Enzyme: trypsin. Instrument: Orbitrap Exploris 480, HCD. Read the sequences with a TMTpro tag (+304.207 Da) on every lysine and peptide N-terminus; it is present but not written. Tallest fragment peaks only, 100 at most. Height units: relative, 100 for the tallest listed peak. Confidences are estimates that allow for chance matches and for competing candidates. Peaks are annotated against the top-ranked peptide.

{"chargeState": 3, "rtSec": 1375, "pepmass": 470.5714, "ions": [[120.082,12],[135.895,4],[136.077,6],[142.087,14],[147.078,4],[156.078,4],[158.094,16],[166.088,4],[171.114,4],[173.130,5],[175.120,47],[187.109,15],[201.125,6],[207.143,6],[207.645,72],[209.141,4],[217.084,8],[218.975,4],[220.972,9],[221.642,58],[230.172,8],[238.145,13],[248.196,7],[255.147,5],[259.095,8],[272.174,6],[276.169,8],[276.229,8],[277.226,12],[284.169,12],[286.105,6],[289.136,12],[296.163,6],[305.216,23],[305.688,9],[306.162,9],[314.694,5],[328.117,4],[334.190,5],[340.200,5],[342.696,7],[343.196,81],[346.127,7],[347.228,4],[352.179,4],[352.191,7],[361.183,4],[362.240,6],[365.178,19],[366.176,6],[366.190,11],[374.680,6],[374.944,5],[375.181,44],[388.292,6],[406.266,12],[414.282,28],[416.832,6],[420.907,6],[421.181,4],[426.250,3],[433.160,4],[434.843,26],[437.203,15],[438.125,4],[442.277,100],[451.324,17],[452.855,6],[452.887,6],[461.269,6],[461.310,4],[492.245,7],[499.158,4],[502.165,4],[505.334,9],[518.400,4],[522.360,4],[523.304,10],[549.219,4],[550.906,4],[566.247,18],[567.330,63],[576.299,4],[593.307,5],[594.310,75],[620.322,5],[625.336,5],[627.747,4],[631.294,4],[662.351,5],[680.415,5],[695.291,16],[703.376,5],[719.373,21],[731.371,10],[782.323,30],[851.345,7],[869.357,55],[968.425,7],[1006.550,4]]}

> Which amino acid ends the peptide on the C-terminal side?
It is arginine (R).

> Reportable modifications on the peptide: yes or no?
No, nothing to report.

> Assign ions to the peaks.
158.094 is y1-NH3, 175.120 is y1, 221.642 is b1²⁺, 289.136 is y2-NH3, 305.216 is tag ion, 305.688 is b3-H2O²⁺, 306.162 is y2, 314.694 is b3²⁺, 328.117 is SEE-H2O internal, 346.127 is SEE internal, 414.282 is a1, 433.160 is SSEE internal, 437.203 is y3, 442.277 is b1, 549.219 is y4-NH3, 566.247 is y4, 695.291 is y5, 782.323 is y6, 851.345 is y7-H2O, 869.357 is y7, 968.425 is y8

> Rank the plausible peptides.
HVSSEEMMR 99%

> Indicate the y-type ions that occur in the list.
y1, y2, y3, y4, y5, y6, y7 and y8.

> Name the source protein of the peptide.
Transcription elongation factor A protein-like 3 (Tceal3, Q8R0A5), residues 132 to 140 (not unique: other genes encoding it, 2).